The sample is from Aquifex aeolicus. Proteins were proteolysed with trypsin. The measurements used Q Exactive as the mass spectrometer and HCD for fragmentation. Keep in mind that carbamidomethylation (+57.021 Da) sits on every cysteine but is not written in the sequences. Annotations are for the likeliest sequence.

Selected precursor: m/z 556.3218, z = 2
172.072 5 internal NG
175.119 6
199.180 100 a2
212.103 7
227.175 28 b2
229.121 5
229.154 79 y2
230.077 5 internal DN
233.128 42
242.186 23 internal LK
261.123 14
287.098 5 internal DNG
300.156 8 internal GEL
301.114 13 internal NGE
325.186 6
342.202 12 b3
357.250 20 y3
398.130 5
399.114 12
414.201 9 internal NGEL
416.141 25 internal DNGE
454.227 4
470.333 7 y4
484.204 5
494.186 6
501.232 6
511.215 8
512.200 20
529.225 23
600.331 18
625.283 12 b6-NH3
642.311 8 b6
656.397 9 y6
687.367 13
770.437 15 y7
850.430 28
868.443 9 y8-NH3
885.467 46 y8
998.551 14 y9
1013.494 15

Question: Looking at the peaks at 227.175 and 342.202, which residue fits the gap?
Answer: Difference 115.027, in line with aspartate (D) (residue mass 115.027).

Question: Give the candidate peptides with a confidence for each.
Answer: LLDNGELKPL - 99%

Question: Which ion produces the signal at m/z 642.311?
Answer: m/z: 642.311 | Ion: b6 | Description: the first 6 residues (LLDNGE), charge 1+